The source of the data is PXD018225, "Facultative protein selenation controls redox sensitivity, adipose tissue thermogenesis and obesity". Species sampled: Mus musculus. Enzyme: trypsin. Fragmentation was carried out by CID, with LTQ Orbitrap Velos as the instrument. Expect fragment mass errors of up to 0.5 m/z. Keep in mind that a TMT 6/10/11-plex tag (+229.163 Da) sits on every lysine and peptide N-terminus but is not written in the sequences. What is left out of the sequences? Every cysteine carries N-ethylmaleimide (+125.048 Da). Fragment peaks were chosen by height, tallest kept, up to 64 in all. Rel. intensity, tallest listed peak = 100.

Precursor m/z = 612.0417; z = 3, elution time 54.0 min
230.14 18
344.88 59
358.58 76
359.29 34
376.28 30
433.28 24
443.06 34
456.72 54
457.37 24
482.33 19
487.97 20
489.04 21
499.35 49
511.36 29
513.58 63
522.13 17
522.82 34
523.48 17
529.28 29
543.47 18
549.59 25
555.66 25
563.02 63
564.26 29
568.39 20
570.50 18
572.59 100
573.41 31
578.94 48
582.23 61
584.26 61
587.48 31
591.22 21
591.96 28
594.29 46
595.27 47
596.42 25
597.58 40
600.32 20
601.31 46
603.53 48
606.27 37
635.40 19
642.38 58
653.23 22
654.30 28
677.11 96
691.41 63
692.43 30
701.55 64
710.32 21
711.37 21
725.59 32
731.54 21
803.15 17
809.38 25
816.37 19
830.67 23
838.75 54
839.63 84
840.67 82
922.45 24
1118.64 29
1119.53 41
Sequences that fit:
  KEPVLVCPPLR	99%
Elemental formula: C79[13C]8H146N18[15N]2O20S; Monoisotopic mass: 1833.0952 Da; Intensity explained: 23%; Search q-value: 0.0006; From protein: Large ribosomal subunit protein mL50 (Mrpl50, Q8VDT9); Residues: 47-57; Neutral mass: 1833.103 Da; Stretches of unproven order: P9-L10
What each peak is: 456.72 b4++ | 482.33 y4 | 511.36 y8++ | 513.58 b5++ | 563.02 b6++ | 587.48 b1 | 606.27 p-H2O+++ | 677.11 b7++ | 710.32 y5 | 725.59 b8++ | 809.38 y6 | 830.67 b10++ | 922.45 y7 | 1118.64 y9